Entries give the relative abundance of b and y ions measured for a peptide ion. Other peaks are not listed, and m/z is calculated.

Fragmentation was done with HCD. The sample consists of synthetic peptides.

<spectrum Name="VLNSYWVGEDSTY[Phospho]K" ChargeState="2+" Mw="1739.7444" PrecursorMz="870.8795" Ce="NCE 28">
<x>147.113 213.160 327.203 390.142 578.222 693.249 763.377 879.313 978.382 1164.461 1327.524 1414.556 1528.599</x>
<i>9.0 27.0 15.0 8.0 6.0 16.0 7.0 100.0 59.0 98.0 31.0 19.0 14.0</i>
<ann>"y1" "b2" "b3" "y2" "y4" "y5" "b6" "y7" "y8" "y9" "y10" "y11" "y12"</ann>
</spectrum>

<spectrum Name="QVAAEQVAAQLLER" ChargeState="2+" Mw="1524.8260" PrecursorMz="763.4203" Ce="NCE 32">
<x>175.119 228.134 299.171 304.162 370.208 417.246 499.251 530.330 627.310 658.388 699.391 726.378 729.425 797.415 800.462 899.531 1027.589 1156.632 1227.669 1298.706 1397.775</x>
<i>23.2 32.6 24.2 11.6 7.4 12.6 12.6 11.6 4.2 15.8 6.3 3.2 38.9 2.1 100.0 53.7 48.4 47.4 40.0 81.1 5.3</i>
<ann>"y1" "b2" "b3" "y2" "b4" "y3" "b5" "y4" "b6" "y5" "y13++" "b7" "y6" "b8" "y7" "y8" "y9" "y10" "y11" "y12" "y13"</ann>
</spectrum>

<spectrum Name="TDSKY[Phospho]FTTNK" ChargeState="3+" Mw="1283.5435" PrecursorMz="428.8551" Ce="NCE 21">
<x>147.113 217.082 261.156 338.123 362.203 411.657 462.181 463.251 491.226 534.742 592.255 610.320 675.239 822.307 853.349</x>
<i>2.0 16.0 2.0 1.0 6.0 2.0 2.0 10.0 3.0 100.0 58.0 2.0 1.0 1.0 3.0</i>
<ann>"y1" "b2" "y2" "b5++" "y3" "b6++" "b7++" "y4" "y7++" "y8++" "y9++" "y5" "b5" "b6" "y6"</ann>
</spectrum>

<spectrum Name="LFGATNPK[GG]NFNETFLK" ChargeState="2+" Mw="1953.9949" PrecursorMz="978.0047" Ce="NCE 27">
<x>147.113 260.197 261.160 318.181 389.218 407.265 472.253 490.266 508.313 604.309 637.356 676.354 724.352 733.375 751.398 774.876 783.899 819.418 847.928 898.467 921.463 943.500 1012.510 1204.611 1254.648 1318.654 1351.700 1447.696 1465.743 1548.744 1566.791 1694.850 1695.812</x>
<i>8.0 13.0 15.0 26.0 11.0 11.0 9.0 8.0 15.0 21.0 7.0 56.0 2.0 15.0 14.0 2.0 11.0 5.0 19.0 18.0 24.0 4.0 31.0 3.0 9.0 3.0 100.0 4.0 26.0 4.0 12.0 4.0 6.0</i>
<ann>"y1" "y2" "b2" "b3" "b4" "y3" "b8++" "b5" "y4" "b6" "y5" "y10++" "b12++" "y11++" "y6" "b13++" "y12++" "y13++" "y14++" "y7" "y15++" "b8" "y8" "b10" "y9" "b11" "y10" "b12" "y11" "b13" "y12" "y14" "b14"</ann>
</spectrum>

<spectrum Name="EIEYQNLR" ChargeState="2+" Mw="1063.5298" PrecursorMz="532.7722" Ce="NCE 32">
<x>175.119 243.134 265.656 288.203 347.188 372.177 402.246 530.305 693.368 822.410 935.495</x>
<i>20.0 19.0 2.0 15.0 9.0 4.0 50.0 68.0 85.0 100.0 2.0</i>
<ann>"y1" "b2" "y4++" "y2" "y5++" "b3" "y3" "y4" "y5" "y6" "y7"</ann>
</spectrum>

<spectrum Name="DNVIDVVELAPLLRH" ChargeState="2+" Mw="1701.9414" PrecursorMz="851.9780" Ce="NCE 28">
<x>156.077 230.077 312.178 329.146 425.262 442.230 538.346 557.257 573.853 631.367 635.399 656.325 687.909 706.436 737.443 755.393 794.464 819.520 884.436 948.562 997.520 1047.631 1068.557 1146.699 1261.726 1374.810 1547.879</x>
<i>11.0 64.0 12.0 100.0 5.0 24.0 2.0 29.0 3.0 7.0 84.0 33.0 16.0 57.0 5.0 13.0 3.0 32.0 13.0 53.0 6.0 54.0 6.0 16.0 40.0 13.0 4.0</i>
<ann>"y1" "b2" "y2" "b3" "y3" "b4" "y4" "b5" "y10++" "y11++" "y5" "b6" "y12++" "y6" "y13++" "b7" "y14++" "y7" "b8" "y8" "b9" "y9" "b10" "y10" "y11" "y12" "b14"</ann>
</spectrum>

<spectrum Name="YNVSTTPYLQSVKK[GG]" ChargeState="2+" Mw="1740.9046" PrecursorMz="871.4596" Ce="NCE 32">
<x>261.156 278.114 377.182 389.251 464.214 488.319 538.809 575.351 666.309 703.410 816.494 979.557 1076.610 1177.658 1278.705 1365.737 1464.806</x>
<i>14.0 100.0 18.0 33.0 5.0 8.0 8.0 20.0 3.0 10.0 17.0 6.0 86.0 20.0 14.0 32.0 8.0</i>
<ann>"y1" "b2" "b3" "y2" "b4" "y3" "y8++" "y4" "b6" "y5" "y6" "y7" "y8" "y9" "y10" "y11" "y12"</ann>
</spectrum>

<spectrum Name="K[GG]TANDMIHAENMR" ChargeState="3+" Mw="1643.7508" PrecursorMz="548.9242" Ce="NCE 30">
<x>175.119 306.159 344.193 379.174 415.230 420.202 435.716 501.236 513.245 529.273 548.764 549.245 558.750 613.285 615.771 620.282 644.300 651.290 670.307 701.814 757.341 775.340 870.425 888.424 1001.466 1116.492 1230.535</x>
<i>7.0 2.0 7.0 56.0 3.0 7.0 8.0 12.0 8.0 1.0 4.0 100.0 8.0 1.0 20.0 63.0 11.0 90.0 2.0 62.0 64.0 12.0 14.0 11.0 4.0 3.0 1.0</i>
<ann>"y1" "y2" "b2" "y6++" "b3" "y3" "y7++" "y8++" "b8++" "b4" "b9++" "y4" "y9++" "b10++" "y10++" "y5" "b5" "y11++" "b11++" "y12++" "y6" "b6" "y7" "b7" "y8" "y9" "y10"</ann>
</spectrum>

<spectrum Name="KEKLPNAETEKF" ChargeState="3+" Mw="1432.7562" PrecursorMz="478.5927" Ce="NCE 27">
<x>166.086 258.145 262.639 294.181 298.692 355.713 386.240 391.232 423.224 455.753 468.227 499.324 506.277 524.271 570.798 588.817 634.846 653.314 710.420 724.351 781.457 838.394 910.499 935.447 1011.547 1048.531 1140.589</x>
<i>100.0 16.7 4.2 52.1 10.4 25.0 10.4 10.4 6.2 25.0 37.5 35.4 25.0 60.4 56.3 16.7 35.4 87.5 8.3 50.0 8.3 16.7 16.7 31.3 8.3 6.2 22.9</i>
<ann>"y1" "b2" "y4++" "y2" "b5++" "b6++" "b3" "b7++" "y3" "b8++" "y8++" "b4" "b9++" "y4" "b10++" "y10++" "b11++" "y5" "b6" "y6" "b7" "y7" "b8" "y8" "b9" "y9" "b10"</ann>
</spectrum>